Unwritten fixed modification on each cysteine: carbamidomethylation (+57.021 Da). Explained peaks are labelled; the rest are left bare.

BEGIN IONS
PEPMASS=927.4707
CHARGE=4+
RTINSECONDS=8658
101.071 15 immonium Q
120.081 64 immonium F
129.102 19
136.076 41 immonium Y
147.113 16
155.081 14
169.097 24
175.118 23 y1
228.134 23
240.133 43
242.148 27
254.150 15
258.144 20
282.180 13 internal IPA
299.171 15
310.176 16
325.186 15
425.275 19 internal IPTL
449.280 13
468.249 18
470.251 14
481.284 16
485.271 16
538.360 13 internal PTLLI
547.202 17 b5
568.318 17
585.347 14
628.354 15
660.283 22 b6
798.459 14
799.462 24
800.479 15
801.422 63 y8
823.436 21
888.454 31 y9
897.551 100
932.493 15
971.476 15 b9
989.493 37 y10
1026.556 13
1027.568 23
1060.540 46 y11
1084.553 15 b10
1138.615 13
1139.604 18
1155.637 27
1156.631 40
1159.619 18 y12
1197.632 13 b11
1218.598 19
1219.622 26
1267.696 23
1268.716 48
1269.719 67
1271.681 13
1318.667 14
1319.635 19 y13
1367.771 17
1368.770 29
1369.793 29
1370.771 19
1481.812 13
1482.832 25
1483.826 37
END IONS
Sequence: SENTDIPTLLIPAITAADAGFYLCVATSPTGTAQAR, probable
Formula: C162H260N42O55S | Mass error: -0.6 ppm | Share of listed intensity explained: 31% | Bonds covered: 12 of 35 | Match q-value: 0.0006 | Protein: Basement membrane-specific heparan sulfate proteoglycan core protein (Hspg2, E9PZ16) | Protein's organism: Mus musculus | Precursor neutral mass: 3705.854 Da | Order taken from the database: S1-D5, P7-L9, P12-L23, P29-A35

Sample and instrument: The analysed material came from Mus musculus. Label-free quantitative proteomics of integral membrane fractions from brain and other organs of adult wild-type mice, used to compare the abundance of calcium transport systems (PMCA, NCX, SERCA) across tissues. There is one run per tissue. Sample details: genotype: wild type; material: bladder; extract: integral membrane fraction (carbonate-extracted); time: adult. Enzymatic digestion was performed using trypsin.